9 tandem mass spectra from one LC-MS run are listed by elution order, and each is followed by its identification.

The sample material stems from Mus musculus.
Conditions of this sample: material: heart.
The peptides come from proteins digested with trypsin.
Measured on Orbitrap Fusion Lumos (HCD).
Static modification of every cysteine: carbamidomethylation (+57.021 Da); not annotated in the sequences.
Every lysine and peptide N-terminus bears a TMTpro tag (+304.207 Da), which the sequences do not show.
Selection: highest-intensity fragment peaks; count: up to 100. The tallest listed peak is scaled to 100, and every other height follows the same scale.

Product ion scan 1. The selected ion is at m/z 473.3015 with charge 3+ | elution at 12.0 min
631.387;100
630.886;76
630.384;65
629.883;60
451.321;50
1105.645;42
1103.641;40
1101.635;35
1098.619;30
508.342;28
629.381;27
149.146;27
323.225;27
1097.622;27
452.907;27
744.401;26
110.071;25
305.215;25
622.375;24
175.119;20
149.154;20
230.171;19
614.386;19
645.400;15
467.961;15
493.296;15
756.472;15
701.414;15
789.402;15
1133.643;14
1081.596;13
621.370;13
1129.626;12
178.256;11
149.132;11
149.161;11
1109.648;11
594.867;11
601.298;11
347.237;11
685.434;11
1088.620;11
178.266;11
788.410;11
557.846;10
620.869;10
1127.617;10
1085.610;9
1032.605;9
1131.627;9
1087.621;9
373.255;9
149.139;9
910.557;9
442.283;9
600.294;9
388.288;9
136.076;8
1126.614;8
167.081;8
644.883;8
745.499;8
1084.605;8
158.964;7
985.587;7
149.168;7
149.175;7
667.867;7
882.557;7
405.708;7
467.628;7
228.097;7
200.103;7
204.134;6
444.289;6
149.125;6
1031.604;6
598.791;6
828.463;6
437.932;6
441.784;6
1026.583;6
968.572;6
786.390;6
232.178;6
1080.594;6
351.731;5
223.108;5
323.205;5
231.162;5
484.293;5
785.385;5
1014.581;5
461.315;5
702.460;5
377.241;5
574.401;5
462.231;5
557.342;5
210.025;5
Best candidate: RLQAHGK
Estimated confidence: fairly high
Molecular formula: C50[13C]14H110N16[15N]4O15
Calculated monoisotopic mass: 1416.8811 Da
Intensity explained: 15%
Bond coverage: 6 of 6
Precursor neutral mass: 1416.883 Da
Ion assignments:
110.071	Imm-H
231.162	b1^2
305.215	cleaved tag
323.205	y3^2
351.731	b3^2
451.321	y1
461.315	b1
467.628	precursor-NH3^3
484.293	b6^2
508.342	y2
574.401	b2
645.400	y3
685.434	b3-NH3
702.460	b3
756.472	b4-NH3
882.557	a5
910.557	b5

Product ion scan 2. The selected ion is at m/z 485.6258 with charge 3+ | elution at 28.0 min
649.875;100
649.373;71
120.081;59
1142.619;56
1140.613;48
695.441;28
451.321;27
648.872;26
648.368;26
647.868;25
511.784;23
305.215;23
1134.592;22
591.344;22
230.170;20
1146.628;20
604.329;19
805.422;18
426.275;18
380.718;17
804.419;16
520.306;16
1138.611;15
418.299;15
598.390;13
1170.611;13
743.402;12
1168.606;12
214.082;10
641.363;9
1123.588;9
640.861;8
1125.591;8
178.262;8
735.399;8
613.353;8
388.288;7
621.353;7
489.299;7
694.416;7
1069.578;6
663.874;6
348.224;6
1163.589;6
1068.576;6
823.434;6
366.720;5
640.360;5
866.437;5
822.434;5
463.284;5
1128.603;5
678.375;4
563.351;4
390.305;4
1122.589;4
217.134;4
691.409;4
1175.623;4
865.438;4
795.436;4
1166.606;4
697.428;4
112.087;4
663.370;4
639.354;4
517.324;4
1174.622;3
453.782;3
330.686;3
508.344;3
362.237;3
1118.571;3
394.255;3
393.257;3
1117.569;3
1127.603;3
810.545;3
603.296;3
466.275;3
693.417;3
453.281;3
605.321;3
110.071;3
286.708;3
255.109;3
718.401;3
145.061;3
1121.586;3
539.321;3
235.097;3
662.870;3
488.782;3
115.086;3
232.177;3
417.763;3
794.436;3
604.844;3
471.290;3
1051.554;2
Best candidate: PSDRPFK
Estimated confidence: high
Molecular formula: C54[13C]14H109N13[15N]4O17
Calculated monoisotopic mass: 1453.8538 Da
Intensity explained: 22%
Bond coverage: 5 of 6
Taxon: Mus musculus
Precursor neutral mass: 1453.856 Da
Ion assignments:
112.087	Imm-R-NH3
120.081	Imm-F
305.215	cleaved tag
348.224	y3^2
380.718	b4^2
417.763	y4-NH3^2
426.275	y4^2
451.321	y1
471.290	b2-H2O
489.299	b2
598.390	y2
604.329	b3
695.441	y3
743.402	b4-NH3

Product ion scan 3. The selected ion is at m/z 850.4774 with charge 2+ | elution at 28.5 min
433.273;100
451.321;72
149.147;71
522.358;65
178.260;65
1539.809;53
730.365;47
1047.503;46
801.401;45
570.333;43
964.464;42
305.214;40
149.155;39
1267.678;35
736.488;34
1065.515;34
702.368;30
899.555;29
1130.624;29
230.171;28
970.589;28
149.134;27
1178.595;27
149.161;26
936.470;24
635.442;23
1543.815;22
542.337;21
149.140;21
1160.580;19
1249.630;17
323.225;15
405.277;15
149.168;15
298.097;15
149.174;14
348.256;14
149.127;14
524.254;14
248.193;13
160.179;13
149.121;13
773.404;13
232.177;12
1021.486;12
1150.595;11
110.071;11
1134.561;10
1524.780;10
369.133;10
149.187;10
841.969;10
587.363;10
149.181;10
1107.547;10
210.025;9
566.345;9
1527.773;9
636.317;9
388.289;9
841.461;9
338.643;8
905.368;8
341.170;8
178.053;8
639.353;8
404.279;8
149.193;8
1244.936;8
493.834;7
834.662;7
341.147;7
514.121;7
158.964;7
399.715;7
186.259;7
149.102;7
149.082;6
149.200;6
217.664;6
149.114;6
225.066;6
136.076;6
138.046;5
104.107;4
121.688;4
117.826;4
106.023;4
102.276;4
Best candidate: QHCAYTIAK
Estimated confidence: high
Molecular formula: C63[13C]14H124N16[15N]4O20S
Calculated monoisotopic mass: 1698.9373 Da
Intensity explained: 55%
Bond coverage: 8 of 8
Precursor neutral mass: 1698.940 Da
Ion assignments:
110.071	Imm-H
136.076	Imm-Y
298.097	HC internal
305.214	cleaved tag
369.133	HCA internal
405.277	a1
433.273	b1
451.321	y1
522.358	y2
524.254	b6-H2O^2
542.337	a2
570.333	b2
635.442	y3
702.368	a3
730.365	b3
736.488	y4
773.404	a4
801.401	b4
841.969	precursor-NH3^2
899.555	y5
936.470	a5
964.464	b5
970.589	y6
1047.503	b6-H2O
1065.515	b6
1130.624	y7
1150.595	a7
1160.580	b7-H2O
1178.595	b7
1249.630	b8
1267.678	y8

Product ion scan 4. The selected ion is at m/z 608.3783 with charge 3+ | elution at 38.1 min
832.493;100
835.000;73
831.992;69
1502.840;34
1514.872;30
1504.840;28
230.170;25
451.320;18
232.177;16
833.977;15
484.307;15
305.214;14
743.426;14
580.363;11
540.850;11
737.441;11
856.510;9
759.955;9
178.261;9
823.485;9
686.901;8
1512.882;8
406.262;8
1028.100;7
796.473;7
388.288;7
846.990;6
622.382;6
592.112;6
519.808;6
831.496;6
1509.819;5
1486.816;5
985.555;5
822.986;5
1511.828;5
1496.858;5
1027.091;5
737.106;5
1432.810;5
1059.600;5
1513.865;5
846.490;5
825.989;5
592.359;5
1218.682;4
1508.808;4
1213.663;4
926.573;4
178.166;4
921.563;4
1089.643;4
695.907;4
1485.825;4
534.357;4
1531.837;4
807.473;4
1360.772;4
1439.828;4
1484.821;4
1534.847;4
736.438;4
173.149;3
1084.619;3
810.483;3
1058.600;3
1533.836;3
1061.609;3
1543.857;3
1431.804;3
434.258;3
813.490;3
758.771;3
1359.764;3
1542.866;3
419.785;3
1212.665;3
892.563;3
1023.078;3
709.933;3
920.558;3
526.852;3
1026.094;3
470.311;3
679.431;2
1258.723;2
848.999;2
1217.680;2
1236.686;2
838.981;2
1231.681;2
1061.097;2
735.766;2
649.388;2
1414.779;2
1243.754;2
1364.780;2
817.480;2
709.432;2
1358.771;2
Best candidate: TKELYEK
Estimated confidence: fairly high
Molecular formula: C65[13C]21H142N12[15N]6O23
Calculated monoisotopic mass: 1822.1022 Da
Intensity explained: 15%
Bond coverage: 6 of 6
Taxon: Mus musculus
Precursor neutral mass: 1822.113 Da
Ion assignments:
305.214	cleaved tag
406.262	b1
419.785	b2^2
451.320	y1
484.307	b3^2
540.850	b4^2
580.363	y2
622.382	b5^2
686.901	b6^2
709.432	y6^2
709.933	y6^2+i
743.426	y3
856.510	y4
985.555	y5
1243.754	b5

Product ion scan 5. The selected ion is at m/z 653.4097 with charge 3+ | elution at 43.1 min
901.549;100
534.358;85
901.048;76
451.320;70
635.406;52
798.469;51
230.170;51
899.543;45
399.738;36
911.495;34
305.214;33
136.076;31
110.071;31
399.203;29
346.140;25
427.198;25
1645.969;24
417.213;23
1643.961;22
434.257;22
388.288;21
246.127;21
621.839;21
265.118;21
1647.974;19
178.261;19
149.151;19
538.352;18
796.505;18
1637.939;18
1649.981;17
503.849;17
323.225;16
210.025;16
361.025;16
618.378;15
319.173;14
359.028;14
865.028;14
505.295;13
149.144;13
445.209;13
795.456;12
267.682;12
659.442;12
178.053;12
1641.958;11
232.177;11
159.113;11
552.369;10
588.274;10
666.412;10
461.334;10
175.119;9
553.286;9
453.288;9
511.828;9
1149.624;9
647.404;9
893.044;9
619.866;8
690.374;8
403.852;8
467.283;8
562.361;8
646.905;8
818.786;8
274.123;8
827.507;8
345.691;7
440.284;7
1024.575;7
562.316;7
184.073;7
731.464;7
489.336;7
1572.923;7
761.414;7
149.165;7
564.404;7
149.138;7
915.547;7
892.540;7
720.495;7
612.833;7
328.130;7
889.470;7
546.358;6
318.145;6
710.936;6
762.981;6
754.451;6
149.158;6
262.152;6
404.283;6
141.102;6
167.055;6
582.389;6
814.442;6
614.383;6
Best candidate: EALLKEQSK
Estimated confidence: fairly high
Molecular formula: C69[13C]21H155N15[15N]6O25
Calculated monoisotopic mass: 1957.2030 Da
Intensity explained: 15%
Bond coverage: 8 of 8
Taxon: Mus musculus
Precursor neutral mass: 1957.207 Da
Ion assignments:
305.214	cleaved tag
434.257	b1
451.320	y1
505.295	b2
538.352	y2
582.389	b5^2
614.383	y5^2
618.378	b3
646.905	b6^2
647.404	precursor-H2O^3
666.412	y3
710.936	b7^2
731.464	b4
754.451	b8^2
762.981	y8^2
795.456	y4

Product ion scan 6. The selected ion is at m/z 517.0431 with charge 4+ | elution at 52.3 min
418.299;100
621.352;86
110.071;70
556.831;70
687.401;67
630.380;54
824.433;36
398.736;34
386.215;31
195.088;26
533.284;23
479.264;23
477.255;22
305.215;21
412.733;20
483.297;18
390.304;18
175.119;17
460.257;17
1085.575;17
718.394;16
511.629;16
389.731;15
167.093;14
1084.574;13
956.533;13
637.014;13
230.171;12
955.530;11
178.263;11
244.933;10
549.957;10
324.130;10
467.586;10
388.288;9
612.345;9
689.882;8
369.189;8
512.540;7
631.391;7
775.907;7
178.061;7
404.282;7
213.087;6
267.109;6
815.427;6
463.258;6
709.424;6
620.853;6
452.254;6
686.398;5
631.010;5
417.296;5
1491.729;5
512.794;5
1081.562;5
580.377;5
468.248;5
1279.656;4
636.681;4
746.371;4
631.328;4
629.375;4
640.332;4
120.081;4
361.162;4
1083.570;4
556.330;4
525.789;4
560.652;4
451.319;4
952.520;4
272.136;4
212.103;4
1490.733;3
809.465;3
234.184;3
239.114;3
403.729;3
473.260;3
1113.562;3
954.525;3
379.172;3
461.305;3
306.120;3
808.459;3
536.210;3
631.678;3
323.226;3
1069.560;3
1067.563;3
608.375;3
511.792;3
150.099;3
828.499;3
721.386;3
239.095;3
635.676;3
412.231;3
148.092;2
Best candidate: LPDGHEFKFPNR
Estimated confidence: high
Molecular formula: C83[13C]14H147N21[15N]4O24
Calculated monoisotopic mass: 2064.1402 Da
Intensity explained: 72%
Bond coverage: 10 of 11
Taxon: Mus musculus
Precursor neutral mass: 2064.143 Da
Ion assignments:
110.071	Imm-H
120.081	Imm-F
167.093	GH-CO internal
175.119	y1
195.088	GH internal
212.103	PN internal
213.087	PD internal
239.114	HE-CO internal
267.109	HE internal
272.136	y2-NH3
305.215	cleaved tag
306.120	GHE-H2O internal
324.130	GHE internal
369.189	y3-NH3
386.215	y3
390.304	a1
403.729	b5-H2O^2
412.733	b5^2
418.299	b1
460.257	y8^3
468.248	b6-H2O^2
477.255	b6^2
479.264	y9^3
483.297	y5^2
511.629	b8^3
512.540	precursor-H2O^4
512.794	precursor-H2O^4+i
533.284	y4
536.210	PDGHE internal
549.957	y11^3
556.831	y6^2
560.652	b9^3
580.377	FK internal
612.345	y7-H2O^2
621.352	y7^2
630.380	b3
687.401	b4
689.882	y8^2
709.424	EFK internal
718.394	y9^2
775.907	y10^2
815.427	y11-H2O^2
824.433	y11^2

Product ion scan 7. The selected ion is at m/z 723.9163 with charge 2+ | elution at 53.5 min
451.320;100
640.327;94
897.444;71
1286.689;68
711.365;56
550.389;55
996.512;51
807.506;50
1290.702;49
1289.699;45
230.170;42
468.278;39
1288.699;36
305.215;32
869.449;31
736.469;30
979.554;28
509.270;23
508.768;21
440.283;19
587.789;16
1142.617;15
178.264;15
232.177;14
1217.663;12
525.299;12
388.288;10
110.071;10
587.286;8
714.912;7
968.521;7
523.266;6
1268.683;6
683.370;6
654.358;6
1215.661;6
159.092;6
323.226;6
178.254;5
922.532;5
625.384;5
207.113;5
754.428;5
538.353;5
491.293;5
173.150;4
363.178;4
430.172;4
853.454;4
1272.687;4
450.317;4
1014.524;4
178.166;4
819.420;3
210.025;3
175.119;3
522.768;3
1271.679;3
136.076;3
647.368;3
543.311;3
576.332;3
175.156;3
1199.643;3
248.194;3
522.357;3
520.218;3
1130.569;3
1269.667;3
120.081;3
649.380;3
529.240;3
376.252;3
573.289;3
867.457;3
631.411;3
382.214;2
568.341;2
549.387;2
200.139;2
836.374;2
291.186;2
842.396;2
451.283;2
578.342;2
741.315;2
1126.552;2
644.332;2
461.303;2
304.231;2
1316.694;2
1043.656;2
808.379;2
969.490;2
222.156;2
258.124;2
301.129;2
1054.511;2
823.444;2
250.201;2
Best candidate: YGDAWVK
Estimated confidence: high
Molecular formula: C56[13C]14H105N11[15N]4O17
Calculated monoisotopic mass: 1445.8164 Da
Intensity explained: 55%
Bond coverage: 6 of 6
Taxon: Mus musculus
Precursor neutral mass: 1445.818 Da
Ion assignments:
136.076	Imm-Y
159.092	Imm-W
258.124	AW internal
305.215	cleaved tag
430.172	GDAW internal
440.283	a1
451.320	y1
468.278	b1
525.299	b2
550.389	y2
640.327	b3
683.370	a4
711.365	b4
714.912	precursor-H2O^2
736.469	y3
807.506	y4
869.449	a5
897.444	b5
922.532	y5
968.521	a6
979.554	y6
996.512	b6

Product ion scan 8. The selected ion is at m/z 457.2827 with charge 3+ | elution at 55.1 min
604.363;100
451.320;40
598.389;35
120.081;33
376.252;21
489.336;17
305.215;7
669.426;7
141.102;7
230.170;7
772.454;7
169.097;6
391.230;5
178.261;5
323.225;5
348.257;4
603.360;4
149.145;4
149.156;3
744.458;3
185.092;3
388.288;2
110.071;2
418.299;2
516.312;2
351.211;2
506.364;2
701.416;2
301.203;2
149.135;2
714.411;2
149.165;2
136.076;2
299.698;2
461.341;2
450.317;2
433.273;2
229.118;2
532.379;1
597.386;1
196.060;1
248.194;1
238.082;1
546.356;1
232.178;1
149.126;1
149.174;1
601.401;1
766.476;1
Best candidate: ALDPAFK
Estimated confidence: high
Molecular formula: C52[13C]14H106N10[15N]4O16
Calculated monoisotopic mass: 1368.8262 Da
Intensity explained: 80%
Bond coverage: 6 of 6
Taxon: Mus musculus
Precursor neutral mass: 1368.826 Da
Ion assignments:
120.081	Imm-F
141.102	PA-CO internal
169.097	PA internal
229.118	LD internal
299.698	y2^2
305.215	cleaved tag
348.257	a1
376.252	b1
451.320	y1
461.341	a2
489.336	b2
598.389	y2
604.363	b3
669.426	y3
701.416	b4
744.458	a5
766.476	y4
772.454	b5

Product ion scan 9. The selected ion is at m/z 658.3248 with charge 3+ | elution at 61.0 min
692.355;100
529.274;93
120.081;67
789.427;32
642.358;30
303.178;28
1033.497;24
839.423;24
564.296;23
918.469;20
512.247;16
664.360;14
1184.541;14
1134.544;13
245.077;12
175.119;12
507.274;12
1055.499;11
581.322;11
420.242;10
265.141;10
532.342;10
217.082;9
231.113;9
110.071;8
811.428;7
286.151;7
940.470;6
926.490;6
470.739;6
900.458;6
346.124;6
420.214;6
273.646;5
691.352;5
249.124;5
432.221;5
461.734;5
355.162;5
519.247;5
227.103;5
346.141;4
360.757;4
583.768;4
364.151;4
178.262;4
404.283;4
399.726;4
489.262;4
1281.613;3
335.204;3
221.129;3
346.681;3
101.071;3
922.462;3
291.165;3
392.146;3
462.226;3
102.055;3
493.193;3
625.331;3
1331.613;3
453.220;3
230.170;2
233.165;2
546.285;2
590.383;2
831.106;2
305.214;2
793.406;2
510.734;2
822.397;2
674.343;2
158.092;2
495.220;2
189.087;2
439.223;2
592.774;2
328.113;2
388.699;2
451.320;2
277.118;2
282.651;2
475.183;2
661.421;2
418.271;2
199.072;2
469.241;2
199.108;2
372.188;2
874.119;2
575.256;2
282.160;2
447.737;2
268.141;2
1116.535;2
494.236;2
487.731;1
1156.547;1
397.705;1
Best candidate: DSGQFTDEFLPEQR
Estimated confidence: high
Molecular formula: C80[13C]7H130N20[15N]2O30
Calculated monoisotopic mass: 1971.9499 Da
Intensity explained: 82%
Bond coverage: 13 of 13
Precursor neutral mass: 1971.953 Da
Ion assignments:
101.071	Imm-Q
102.055	Imm-E
120.081	Imm-F
158.092	y1-NH3
175.119	y1
189.087	TD-CO internal
199.072	TD-H2O internal
199.108	PE-CO internal
217.082	TD internal
221.129	FT-CO internal
227.103	PE internal
231.113	FT-H2O internal
245.077	DE internal
249.124	FT internal
265.141	y4^2
277.118	EF internal
286.151	y2-NH3
303.178	y2
305.214	cleaved tag
328.113	TDE-H2O internal
346.124	TDE internal
346.141	FTD-H2O internal
355.162	PEQ internal
364.151	FTD internal
392.146	DEF internal
420.242	b1
432.221	y3
489.262	b2-H2O
493.193	FTDE internal
507.274	b2
512.247	y4-NH3
529.274	y4
546.285	b3-H2O
564.296	b3
625.331	y5-NH3
642.358	y5
664.360	a4
674.343	b4-H2O
692.355	b4
789.427	y6
811.428	a5
822.397	b5-NH3
839.423	b5
900.458	y7-H2O
918.469	y7
922.462	b6-H2O
940.470	b6
1033.497	y8
1055.499	b7
1116.535	y9-H2O
1134.544	y9
1156.547	a8
1184.541	b8
1281.613	y10
1331.613	b9